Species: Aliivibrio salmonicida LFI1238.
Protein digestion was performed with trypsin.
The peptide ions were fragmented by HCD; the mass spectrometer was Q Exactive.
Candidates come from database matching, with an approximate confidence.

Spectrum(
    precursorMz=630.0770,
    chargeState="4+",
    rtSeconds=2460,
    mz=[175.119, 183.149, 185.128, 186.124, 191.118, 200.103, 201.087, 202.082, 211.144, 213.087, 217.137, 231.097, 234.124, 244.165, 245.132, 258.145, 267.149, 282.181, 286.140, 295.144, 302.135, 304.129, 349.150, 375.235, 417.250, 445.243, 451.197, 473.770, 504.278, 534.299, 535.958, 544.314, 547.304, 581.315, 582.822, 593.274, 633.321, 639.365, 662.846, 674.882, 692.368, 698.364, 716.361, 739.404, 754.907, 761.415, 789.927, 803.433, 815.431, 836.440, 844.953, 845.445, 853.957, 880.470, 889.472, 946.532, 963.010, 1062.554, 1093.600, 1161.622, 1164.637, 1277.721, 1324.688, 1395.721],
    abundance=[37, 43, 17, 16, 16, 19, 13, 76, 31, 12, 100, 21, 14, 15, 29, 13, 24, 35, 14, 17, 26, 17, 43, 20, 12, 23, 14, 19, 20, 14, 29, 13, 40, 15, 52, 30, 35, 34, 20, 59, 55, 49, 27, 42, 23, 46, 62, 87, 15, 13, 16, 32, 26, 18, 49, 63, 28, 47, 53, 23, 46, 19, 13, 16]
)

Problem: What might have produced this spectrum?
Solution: LMSNFFAQTEALAFGKKEETVR
Confidence: 99%
Also possible: n/a

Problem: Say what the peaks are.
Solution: y1 at 175.119, AL internal at 185.128, GK internal at 186.124, AQ internal at 200.103, EA internal at 201.087, SN internal at 202.082, TE-H2O internal at 213.087, a2 at 217.137, TE internal at 231.097, b2 at 245.132, KE internal at 258.145, FF-CO internal at 267.149, FF internal at 295.144, TEA internal at 302.135, SNF internal at 349.150, y3 at 375.235, y8²⁺ at 473.770, y4 at 504.278, y9²⁺ at 547.304, y10²⁺ at 582.822, b5 at 593.274, y5 at 633.321, y11²⁺ at 639.365, y12²⁺ at 674.882, y13²⁺ at 739.404, y6 at 761.415, y14²⁺ at 789.927, y15-H2O²⁺ at 844.953, y15-NH3²⁺ at 845.445, y15²⁺ at 853.957, y16-H2O²⁺ at 880.470, y16²⁺ at 889.472, y8 at 946.532, y17²⁺ at 963.010, y9 at 1093.600, y10 at 1164.637, y11 at 1277.721
Another precursor seems to contribute: DGIPLAYVGDVVGTGSSRK (3+, m/z 631.00): b3 at 286.140, y5 at 534.299, y7 at 692.368, y11 at 1062.554, y12 at 1161.622, y13 at 1324.688, y14 at 1395.721